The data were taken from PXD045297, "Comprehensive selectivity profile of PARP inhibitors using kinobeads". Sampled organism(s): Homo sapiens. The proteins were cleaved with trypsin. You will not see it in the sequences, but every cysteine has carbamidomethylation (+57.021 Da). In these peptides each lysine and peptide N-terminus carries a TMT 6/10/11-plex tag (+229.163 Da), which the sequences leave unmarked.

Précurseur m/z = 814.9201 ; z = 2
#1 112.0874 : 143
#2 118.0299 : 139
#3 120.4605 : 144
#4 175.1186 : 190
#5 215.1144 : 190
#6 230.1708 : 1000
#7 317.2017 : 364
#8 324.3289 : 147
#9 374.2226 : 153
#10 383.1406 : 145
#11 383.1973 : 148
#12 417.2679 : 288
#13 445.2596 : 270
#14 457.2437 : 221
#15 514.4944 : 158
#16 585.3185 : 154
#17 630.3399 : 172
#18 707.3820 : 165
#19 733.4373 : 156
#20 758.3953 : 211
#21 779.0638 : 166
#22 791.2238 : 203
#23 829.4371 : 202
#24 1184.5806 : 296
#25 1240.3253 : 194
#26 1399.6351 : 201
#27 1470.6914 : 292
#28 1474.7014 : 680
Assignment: SGAGGAAGAGTGGAGPAGR
Confidence: 99%
Modifications: only the fixed ones
Elemental formula: C62[13C]4H110N23[15N]O24
Bond coverage: 7 of 18
Protein: Serine/threonine-protein kinase SIK3 (SIK3, Q9Y2K2)
Location: 7-25
Cleavage: one end was not made by the enzyme
Order taken from the database: G4-A6, A7-G8, G10-G18
Peak annotations: 112.0874 = R-NH3 immonium | 175.1186 = y1 | 215.1144 = y2-NH3 | 230.1708 = tag ion | 317.2017 = b1 | 374.2226 = b2 | 417.2679 = a3 | 445.2596 = b3 | 630.3399 = b6 | 758.3953 = b8 | 829.4371 = b9 | 1184.5806 = y16